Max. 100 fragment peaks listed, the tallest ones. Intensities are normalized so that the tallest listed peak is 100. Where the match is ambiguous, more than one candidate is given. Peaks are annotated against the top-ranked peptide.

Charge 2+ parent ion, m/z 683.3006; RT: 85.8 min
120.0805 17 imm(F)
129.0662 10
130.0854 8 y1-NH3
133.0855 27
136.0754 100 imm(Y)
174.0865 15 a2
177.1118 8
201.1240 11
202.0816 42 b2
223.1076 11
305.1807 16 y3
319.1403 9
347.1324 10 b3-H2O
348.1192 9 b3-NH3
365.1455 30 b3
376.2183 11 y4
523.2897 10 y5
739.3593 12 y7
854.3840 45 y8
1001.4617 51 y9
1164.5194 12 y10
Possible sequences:
1. NSYFDTDFATGK (prob. 0.99)
Modifications: none
Formula: C61H84N14O22
Theoretical neutral mass: 1364.5885 Da
Mass error: -1.3 ppm
Protein match: Pherophorin domain-containing protein (CHLRE_09g409901v5, A0A2K3DFJ2)
Observed mass: 1364.587 Da
Order taken from the database: N1-S2, T6-D7, T10-K12

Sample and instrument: The sample under study is from Chlamydomonas reinhardtii. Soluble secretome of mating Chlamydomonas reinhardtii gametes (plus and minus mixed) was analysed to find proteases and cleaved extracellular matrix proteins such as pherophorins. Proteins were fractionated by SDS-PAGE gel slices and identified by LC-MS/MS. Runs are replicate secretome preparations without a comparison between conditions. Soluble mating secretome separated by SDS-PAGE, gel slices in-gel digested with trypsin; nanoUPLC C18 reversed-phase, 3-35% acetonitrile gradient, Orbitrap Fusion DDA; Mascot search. Sample details: material: soluble secretome of mating gametes; extract: SDS-PAGE gel slice, tryptic digest. For digestion, trypsin was used. Data acquired on Orbitrap Fusion.